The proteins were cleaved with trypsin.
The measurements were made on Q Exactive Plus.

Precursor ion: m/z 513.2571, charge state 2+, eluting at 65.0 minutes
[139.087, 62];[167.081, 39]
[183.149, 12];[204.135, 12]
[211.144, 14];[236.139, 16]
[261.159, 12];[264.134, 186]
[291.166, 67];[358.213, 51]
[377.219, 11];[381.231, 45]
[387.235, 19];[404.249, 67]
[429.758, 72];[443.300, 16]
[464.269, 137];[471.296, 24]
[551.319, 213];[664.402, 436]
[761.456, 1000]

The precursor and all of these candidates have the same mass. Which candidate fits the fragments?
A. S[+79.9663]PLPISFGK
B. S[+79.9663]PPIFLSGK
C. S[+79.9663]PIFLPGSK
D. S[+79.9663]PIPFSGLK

(B)
Totals of matched b and y ions: 5 for A, 8 for B, 4 for C and 5 for D.

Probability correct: 99%
Peak labels: 204.135 (y2), 291.166 (y3), 404.249 (y4), 551.319 (y5), 664.402 (y6), 761.456 (y7), 381.231 (y7²⁺), 429.758 (y8²⁺), 167.081 (b2-H3PO4), 264.134 (b3-H3PO4), 377.219 (b4-H3PO4), 464.269 (precursor-H3PO4²⁺), 183.149 (internal-PI-CO), 211.144 (internal-PI), 261.159 (internal-IF), 358.213 (internal-PIF), 471.296 (internal-PIFL)